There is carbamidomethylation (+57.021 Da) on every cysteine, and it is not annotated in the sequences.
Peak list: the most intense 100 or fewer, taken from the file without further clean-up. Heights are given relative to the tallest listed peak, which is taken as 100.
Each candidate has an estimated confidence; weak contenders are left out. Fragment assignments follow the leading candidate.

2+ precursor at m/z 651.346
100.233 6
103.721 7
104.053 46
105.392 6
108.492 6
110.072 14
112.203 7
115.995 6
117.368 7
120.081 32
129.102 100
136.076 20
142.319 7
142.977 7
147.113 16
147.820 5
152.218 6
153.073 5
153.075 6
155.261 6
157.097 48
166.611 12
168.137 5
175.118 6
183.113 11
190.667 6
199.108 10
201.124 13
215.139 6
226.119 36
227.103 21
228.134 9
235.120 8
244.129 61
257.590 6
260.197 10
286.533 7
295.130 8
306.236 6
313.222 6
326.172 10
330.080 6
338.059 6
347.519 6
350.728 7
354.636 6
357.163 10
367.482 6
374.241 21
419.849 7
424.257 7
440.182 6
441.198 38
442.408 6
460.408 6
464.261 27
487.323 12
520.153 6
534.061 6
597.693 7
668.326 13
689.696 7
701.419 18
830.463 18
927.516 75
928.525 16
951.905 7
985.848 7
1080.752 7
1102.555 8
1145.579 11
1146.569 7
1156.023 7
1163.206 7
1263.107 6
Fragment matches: 104.053 [Imm-M]; 129.102 [a1]; 147.113 [y1]; 157.097 [b1]; 199.108 [internal PE-CO]; 226.119 [b2-H2O]; 227.103 [internal PE]; 228.134 [internal LN]; 244.129 [b2]; 260.197 [y2]; 326.172 [internal PEV]; 357.163 [b3-H2O]; 374.241 [y3]; 441.198 [internal PEVD]; 464.261 [y8++]; 487.323 [y4]; 668.326 [internal PEVDLN]; 701.419 [y6]; 830.463 [y7]; 927.516 [y8]; 928.525 [y8 isotope]; 1145.579 [y10]
Peptide call: (+43.01)-ISMPEVDLNLK - 99%
Elemental formula: C56H96N14O19S
Theoretical neutral mass: 1300.6697 Da
Intensity explained: 61%
Protein: Neuroblast differentiation-associated protein AHNAK (AHNAK, Q09666)
Observed mass: 1300.677 Da
Residues whose order the peaks leave open: V6-D7

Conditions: The sample derives from Homo sapiens. Enzyme used for proteolysis: trypsin. Fragmentation by HCD.